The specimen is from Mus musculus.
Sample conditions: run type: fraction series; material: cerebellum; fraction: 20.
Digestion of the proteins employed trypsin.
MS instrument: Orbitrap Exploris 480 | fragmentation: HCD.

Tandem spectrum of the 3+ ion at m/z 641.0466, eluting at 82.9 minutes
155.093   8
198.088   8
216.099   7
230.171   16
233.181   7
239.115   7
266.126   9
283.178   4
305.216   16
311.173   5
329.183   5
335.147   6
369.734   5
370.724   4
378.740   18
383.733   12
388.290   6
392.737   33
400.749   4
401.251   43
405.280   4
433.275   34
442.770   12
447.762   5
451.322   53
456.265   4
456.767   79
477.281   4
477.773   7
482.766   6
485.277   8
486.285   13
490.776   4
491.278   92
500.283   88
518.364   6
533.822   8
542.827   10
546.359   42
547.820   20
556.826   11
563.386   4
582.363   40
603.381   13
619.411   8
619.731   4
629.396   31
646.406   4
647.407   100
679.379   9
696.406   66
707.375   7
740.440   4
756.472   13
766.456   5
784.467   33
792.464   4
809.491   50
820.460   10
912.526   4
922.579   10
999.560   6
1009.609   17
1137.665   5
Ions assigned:
- y1, 451.322
- y2, 582.363
- y3, 696.406
- y4, 809.491
- y5, 922.579
- y6, 1009.609
- y7, 1137.665
- b1, 433.275
- b2, 546.359
- b3, 647.407
- b4, 784.467
- b4 2+, 392.737
- b5, 912.526
- b5 2+, 456.767
- b6, 999.560
- b6 2+, 500.283
- b7 2+, 556.826
- y3-NH3, 679.379
- y4-NH3, 792.464
- b3-H2O, 629.396
- b4-H2O, 766.456
- b4-H2O 2+, 383.733
- b5-H2O 2+, 447.762
- b6-H2O 2+, 491.278
- b7-H2O 2+, 547.820
- a1, 405.280
- a2, 518.364
- a3, 619.411
- a4, 756.472
- internal QS-H2O, 198.088
- internal QS, 216.099
- internal TH, 239.115
- internal HQ, 266.126
- internal QSI-H2O, 311.173
- internal QSI, 329.183
- intact tag, 305.216
Sequence: [+304.2071]-QLTHQSIINMK[+304.2071]
Conf.: high, 99%
Other possibilities: none
Modifications: a TMTpro tag on the N-terminus and a TMTpro tag on K11 | Molecular formula: C72[13C]14H147N19[15N]4O23S | Theoretical neutral mass: 1920.1112 Da | Cleavages seen: 10 of 10 | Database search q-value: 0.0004 | Protein match: Cyclin-dependent kinase 13 (Cdk13, Q69ZA1) | Protein positions: 758-768 | Taxon: Mus musculus | Neutral mass: 1920.118 Da | Residues the ladder does not order: none